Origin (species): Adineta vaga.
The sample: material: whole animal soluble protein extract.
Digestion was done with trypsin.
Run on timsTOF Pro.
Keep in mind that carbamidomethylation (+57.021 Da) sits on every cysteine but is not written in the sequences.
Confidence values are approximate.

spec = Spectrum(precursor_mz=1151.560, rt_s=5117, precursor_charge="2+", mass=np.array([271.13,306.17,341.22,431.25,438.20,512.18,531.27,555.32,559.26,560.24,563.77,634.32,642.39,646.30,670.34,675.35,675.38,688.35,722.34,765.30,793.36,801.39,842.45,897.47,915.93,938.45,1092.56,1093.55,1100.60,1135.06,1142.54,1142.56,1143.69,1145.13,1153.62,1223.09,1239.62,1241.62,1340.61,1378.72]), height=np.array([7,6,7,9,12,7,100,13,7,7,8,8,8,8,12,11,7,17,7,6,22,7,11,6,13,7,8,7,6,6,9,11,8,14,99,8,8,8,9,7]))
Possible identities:
- LGSTLSEFKEFAQAFDPQMR (90%)
Monoisotopic mass: 2301.1100 Da
Matched intensity: 37%
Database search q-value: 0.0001
Neutral mass: 2301.105 Da
Residues whose order the peaks leave open: L1-L5, S6-E7, F8-E10, A12-A14, P17-R20
Fragment matches:
531.27: y4
646.30: y5
670.34: b7-H2O
688.35: b7
793.36: y6
915.93: y15^2
1092.56: b10
1142.56: precursor-H2O^2
1239.62: b11